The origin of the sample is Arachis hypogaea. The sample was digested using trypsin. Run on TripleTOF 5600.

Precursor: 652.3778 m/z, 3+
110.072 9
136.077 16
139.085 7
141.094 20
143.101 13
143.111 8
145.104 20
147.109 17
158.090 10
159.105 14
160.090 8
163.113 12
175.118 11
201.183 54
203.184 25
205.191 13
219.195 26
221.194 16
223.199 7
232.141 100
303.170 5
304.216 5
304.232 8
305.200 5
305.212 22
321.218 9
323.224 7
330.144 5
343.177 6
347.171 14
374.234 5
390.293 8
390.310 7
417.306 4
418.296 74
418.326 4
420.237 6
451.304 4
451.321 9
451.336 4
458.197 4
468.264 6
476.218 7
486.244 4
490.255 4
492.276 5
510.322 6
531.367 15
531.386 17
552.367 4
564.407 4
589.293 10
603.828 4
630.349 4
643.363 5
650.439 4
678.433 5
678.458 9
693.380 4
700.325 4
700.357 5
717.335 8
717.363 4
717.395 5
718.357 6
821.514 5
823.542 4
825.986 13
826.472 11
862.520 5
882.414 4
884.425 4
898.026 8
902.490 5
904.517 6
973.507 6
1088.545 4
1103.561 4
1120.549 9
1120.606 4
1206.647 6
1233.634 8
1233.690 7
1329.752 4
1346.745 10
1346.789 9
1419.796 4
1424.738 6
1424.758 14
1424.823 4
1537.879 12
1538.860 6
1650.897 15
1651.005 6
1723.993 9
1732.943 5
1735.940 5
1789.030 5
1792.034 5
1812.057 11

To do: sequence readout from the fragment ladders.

The precursor ion (m/z 652.3778, charge 3+) has a neutral mass of 1954.112 Da.

y series read C-terminus first; origin at water plus a proton (19.018):
y1 175.118: +156.100 = R
y2 232.141: +57.023 = G
y3 347.171: +115.030 = D
y4 476.218: +129.047 = E
y5 589.293: +113.075 = L/I
y6 717.363: +128.070 = Q
y 1537.879: +820.516 = a stretch of undetermined residues
From the final y ion to the whole peptide (MH+): 417.24 = L/I with the terminal +304.21

b series, read from the N-terminus, beginning at a proton (1.007):
b1 418.296: +417.289 = L/I with the terminal +304.21
b2 531.386: +113.090 = L/I
b3 678.458: +147.072 = F

Between the cleavages of b 678.458 and y 717.363, by the precursor mass: 560.31 = a stretch of undetermined residues

Partial sequence: [iTRAQ8plex]-LLF(560.31 Da)QLEDGR. Each L may be isoleucine.

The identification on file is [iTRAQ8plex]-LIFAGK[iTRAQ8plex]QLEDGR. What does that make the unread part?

560.31: AGK[iTRAQ8plex], 560.359 by calculation
Peptide mass: 1954.146 Da (calculated).

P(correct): 99%
Assigned peaks:
- y2, 232.14
- b1, 418.30
- b2, 531.39
- y3, 347.17
- y10, 1424.76
- y11, 1537.88
- y1, 175.12
- y1-NH3, 158.09
- y5, 589.29
- b10, 1723.99
- b3, 678.46
- y4, 476.22
- a1, 390.31
- b10^2+, 862.52
- y3-NH3, 330.14
- y9-H2O^2+, 630.35
- y6-NH3, 700.33
- y6, 717.36
- y4-H2O, 458.20